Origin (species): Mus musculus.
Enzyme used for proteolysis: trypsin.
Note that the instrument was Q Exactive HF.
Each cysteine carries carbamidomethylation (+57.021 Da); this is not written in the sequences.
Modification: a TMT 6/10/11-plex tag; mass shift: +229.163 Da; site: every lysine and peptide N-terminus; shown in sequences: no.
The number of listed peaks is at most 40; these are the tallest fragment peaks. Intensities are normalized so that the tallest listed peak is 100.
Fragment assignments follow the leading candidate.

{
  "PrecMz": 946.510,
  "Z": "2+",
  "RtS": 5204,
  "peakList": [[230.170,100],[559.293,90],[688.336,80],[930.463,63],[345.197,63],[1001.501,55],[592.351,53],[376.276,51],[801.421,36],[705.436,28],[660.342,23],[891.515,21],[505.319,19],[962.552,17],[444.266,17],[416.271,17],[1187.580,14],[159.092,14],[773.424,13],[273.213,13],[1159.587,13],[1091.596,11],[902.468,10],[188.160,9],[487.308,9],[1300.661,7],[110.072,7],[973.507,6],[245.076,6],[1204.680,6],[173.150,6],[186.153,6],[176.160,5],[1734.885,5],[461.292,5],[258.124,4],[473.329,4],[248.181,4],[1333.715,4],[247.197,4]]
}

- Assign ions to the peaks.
  376.28: y1 +K
505.32: y2 +E
592.35: y3 +S
705.44: y4 +I
891.52: y5 +W
962.55: y6 +A
1091.60: y7 +E
1204.68: y8 +I
1333.72: y9 +E
345.20: b1 +D
444.27: b2 +V
559.29: b3 +D
688.34: b4 +E
801.42: b5 +I
930.46: b6 +E
1001.50: b7 +A
1187.58: b8 +W
1300.66: b9 +I
487.31: y2-H2O
416.27: a2
660.34: a4
773.42: a5
902.47: a6
973.51: a7
1159.59: a8
245.08: internal DE
258.12: internal AW
159.09: W immonium
230.17: whole tag

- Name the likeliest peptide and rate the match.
  DVDEIEAWISEK (0.99)

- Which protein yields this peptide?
  Spectrin alpha chain, non-erythrocytic 1 (Sptan1, P16546), residues 1559 to 1570.

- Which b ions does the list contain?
  b1, b2, b3, b4, b5, b6, b7, b8 and b9.

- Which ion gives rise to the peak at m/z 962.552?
  The identity of the m/z 962.552 peak is y6: the last 6 residues (AWISEK), charge 1+.

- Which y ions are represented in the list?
  y1, y2, y3, y4, y5, y6, y7, y8 and y9.